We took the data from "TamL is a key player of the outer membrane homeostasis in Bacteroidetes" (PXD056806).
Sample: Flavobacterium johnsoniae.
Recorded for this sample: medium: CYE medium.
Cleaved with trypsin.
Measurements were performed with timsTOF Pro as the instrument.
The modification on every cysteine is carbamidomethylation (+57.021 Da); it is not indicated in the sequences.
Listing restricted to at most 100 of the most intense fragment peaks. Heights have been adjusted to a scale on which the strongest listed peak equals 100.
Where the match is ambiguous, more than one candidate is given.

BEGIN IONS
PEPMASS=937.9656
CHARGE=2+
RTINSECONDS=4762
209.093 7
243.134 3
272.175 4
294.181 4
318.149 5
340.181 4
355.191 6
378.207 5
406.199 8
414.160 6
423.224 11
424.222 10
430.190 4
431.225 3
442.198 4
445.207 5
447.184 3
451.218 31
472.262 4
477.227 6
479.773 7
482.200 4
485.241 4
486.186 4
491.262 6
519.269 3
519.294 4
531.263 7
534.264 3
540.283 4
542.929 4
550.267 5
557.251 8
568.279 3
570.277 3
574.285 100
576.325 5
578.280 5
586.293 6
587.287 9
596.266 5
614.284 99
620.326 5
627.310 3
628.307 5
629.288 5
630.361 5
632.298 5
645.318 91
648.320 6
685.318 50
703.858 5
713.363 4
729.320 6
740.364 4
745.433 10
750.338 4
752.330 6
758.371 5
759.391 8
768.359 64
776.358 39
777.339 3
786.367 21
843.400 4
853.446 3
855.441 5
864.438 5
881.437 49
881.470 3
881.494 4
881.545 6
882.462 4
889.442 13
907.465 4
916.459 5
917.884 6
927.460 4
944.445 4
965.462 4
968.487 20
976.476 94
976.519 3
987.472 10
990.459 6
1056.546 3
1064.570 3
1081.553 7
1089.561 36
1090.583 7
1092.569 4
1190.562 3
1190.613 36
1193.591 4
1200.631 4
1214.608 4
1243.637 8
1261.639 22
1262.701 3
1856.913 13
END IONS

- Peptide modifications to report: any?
  Yes. On the peptide: cyclisation to pyroglutamate on the N-terminus.

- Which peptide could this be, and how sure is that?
  1. [Gln->pyro-Glu]-QPLEYATISIMAPNDTK: 0.99

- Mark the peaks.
  209.093 = b2; 243.134 = internal LE; 294.181 = a3; 406.199 = internal LEY; 423.224 = a4; 451.218 = b4; 477.227 = y4; 557.251 = y5-NH3; 574.285 = y5; 587.287 = y11-NH3++; 596.266 = b5-H2O; 614.284 = b5; 627.310 = y6-H2O; 645.318 = y6; 685.318 = b6; 703.858 = y13-H2O++; 758.371 = a7; 768.359 = b7-H2O; 776.358 = y7; 786.367 = b7; 881.437 = b8-H2O; 882.462 = y16++; 889.442 = y8; 968.487 = b9-H2O; 976.476 = y9; 1081.553 = b10-H2O; 1089.561 = y10; 1190.613 = y11; 1243.637 = y12-H2O; 1261.639 = y12

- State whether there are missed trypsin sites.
  No.

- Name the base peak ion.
  The ion y5 gives the peak at m/z 574.285; it corresponds to the last 5 residues (PNDTK), charge 1+.